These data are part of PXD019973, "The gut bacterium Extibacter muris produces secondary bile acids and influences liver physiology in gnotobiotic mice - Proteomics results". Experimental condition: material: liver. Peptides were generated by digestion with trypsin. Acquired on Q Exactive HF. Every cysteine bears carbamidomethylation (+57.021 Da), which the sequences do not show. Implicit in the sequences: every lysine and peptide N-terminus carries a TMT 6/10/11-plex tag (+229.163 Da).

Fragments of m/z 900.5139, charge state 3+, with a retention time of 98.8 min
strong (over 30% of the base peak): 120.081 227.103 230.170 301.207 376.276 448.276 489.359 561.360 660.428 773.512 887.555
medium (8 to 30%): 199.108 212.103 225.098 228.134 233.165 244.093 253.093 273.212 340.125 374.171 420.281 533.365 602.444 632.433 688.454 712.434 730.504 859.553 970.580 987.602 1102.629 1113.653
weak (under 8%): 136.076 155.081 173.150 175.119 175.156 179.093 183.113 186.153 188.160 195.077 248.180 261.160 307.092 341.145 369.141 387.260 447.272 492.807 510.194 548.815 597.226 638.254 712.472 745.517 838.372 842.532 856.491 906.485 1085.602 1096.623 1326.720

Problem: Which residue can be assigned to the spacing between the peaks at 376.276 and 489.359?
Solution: It works out to 113.083, which fits leucine or isoleucine (L/I) (residue mass 113.084).

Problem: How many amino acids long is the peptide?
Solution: 19 amino acid residues.

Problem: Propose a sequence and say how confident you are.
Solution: AFIVLNPEFLSHDQEQLIK
Est. probability: 0.99

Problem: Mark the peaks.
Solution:
- 660.428: b4
- 561.360: b3
- 230.170: intact tag
- 376.276: y1
- 773.512: b5
- 887.555: b6
- 448.276: b2
- 227.103: internal-PE
- 301.207: b1
- 489.359: y2
- 120.081: immonium F
- 602.444: y3
- 199.108: internal-PE-CO
- 212.103: internal-NP
- 225.098: internal-SH
- 253.093: internal-HD
- 340.125: internal-SHD
- 533.365: a3
- 273.212: a1
- 1102.629: y7
- 374.171: internal-PEF
- 730.504: y4
- 1113.653: b8
- 987.602: y6
- 420.281: a2
- 228.134: internal-LN
- 970.580: y6-NH3
- 233.165: internal-FI-CO
- 632.433: a4
- 244.093: internal-DQ
- 261.160: internal-FI
- 510.194: internal-HDQE
- 341.145: internal-NPE
- 745.517: a5
- 1096.623: b8-NH3
- 1085.602: y7-NH3
- 1326.720: y9

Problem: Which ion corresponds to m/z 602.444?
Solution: The ion at m/z 602.444 is y3, corresponding to the last 3 residues (LIK), charge 1+.

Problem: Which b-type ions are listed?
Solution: b1, b2, b3, b4, b5, b6 and b8.

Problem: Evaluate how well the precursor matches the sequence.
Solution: From the calculated m/z, 900.5106, an error of +3.7 ppm follows.

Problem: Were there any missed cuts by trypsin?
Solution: Missed cleavages: none.